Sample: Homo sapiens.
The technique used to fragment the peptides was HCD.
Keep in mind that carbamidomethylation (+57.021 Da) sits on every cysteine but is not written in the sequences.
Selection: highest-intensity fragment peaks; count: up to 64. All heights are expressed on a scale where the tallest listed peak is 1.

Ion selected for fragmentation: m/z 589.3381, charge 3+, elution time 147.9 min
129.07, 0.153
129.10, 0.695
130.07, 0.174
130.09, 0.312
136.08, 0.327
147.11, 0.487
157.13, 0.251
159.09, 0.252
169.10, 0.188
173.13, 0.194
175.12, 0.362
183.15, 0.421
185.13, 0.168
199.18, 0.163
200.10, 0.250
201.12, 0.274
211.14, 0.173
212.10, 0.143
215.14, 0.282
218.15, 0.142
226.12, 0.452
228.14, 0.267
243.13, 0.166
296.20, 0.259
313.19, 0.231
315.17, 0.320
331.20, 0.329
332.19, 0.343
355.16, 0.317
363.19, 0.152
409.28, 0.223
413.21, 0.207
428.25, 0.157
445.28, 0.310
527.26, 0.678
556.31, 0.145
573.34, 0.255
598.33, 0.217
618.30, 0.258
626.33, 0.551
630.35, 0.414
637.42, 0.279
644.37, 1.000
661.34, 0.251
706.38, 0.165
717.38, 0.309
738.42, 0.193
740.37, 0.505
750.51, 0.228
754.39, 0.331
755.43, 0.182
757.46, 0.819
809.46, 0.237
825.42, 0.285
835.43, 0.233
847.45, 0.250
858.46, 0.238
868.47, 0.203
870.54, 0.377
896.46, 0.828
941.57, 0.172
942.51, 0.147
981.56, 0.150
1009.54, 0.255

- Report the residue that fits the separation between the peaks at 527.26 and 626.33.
  Observed difference: 99.07. Matching residue: valine (V). Residue mass: 99.07.

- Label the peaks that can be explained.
  y1 147.11 | y2 218.15 | y3 332.19 | y4 445.28 | y5 573.34 | y6 644.37 | y7 757.46 | y8 870.54 | y9 941.57 | b5 527.26 | b6 626.33 | b7 754.39 | b8 825.42 | b8(2+) 413.21 | b9 896.46 | b10 1009.54 | y1-H2O 129.10 | y1-NH3 130.09 | y2-NH3 201.12 | y3-NH3 315.17 | y4-NH3 428.25 | y5-NH3 556.31 | a6 598.33 | a9 868.47 | AI-CO internal 157.13 | PA internal 169.10 | AI internal 185.13 | QA internal 200.10 | VQ internal 228.14 | LAQ internal 313.19

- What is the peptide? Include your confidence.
  SRDPAVQAAILAQLNAK - 99%

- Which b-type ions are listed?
  b5, b6, b7, b8, b9 and b10.